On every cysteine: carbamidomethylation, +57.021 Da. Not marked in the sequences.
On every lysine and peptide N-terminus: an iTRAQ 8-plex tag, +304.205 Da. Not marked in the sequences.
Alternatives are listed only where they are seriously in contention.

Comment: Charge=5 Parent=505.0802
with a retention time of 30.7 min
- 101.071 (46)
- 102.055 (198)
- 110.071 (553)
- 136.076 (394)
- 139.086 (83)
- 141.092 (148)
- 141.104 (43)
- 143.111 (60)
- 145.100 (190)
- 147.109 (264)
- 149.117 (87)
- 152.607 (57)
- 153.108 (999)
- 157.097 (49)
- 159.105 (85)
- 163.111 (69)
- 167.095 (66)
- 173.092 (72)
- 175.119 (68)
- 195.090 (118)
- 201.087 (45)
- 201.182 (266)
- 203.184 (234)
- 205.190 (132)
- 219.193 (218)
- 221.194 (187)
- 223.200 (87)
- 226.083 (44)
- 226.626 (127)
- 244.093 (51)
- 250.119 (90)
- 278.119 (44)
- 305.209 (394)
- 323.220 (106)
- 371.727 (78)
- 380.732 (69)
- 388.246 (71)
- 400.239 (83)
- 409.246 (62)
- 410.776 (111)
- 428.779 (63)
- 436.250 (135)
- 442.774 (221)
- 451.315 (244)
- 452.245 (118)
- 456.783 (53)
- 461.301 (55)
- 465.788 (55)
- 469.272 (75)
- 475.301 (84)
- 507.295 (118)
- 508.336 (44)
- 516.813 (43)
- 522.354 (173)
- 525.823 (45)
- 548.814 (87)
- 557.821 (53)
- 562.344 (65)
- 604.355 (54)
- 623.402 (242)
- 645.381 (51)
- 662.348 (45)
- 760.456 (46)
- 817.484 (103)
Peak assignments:
102.055,imm. E
110.071,imm. H
136.076,imm. Y
305.209,tag ion
371.727,y4-H2O++
380.732,y4++
400.239,y5-H2O++
409.246,y5++
442.774,b2++
451.315,y1
452.245,b1
456.783,y6-H2O++
465.788,y6++
507.295,b3++
522.354,y2
548.814,b4-H2O++
557.821,b4++
623.402,y3
760.456,y4
817.484,y5
Top hit: M(ox)KETAENYLGHTAK
Chance of being right: 99%
Not ruled out: n/a
Modifications: oxidation on M1; Chemical formula: C89[13C]21H181N28[15N]3O33S; Monoisotopic mass: 2520.3774 Da; Explained intensity: 40%; Backbone bonds with an ion: 10 of 13; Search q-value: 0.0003; Order not fixed by the main ion series: A5-Y8

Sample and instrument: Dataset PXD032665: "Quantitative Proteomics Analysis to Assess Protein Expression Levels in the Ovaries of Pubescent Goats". The sample originates from Capra hircus. Conditions of this sample: strain: Anhui white goat; material: ovary; itraq mix: prepubertal and pubertal ovaries. Proteins were proteolysed with trypsin. Instrument: Q Exactive HF.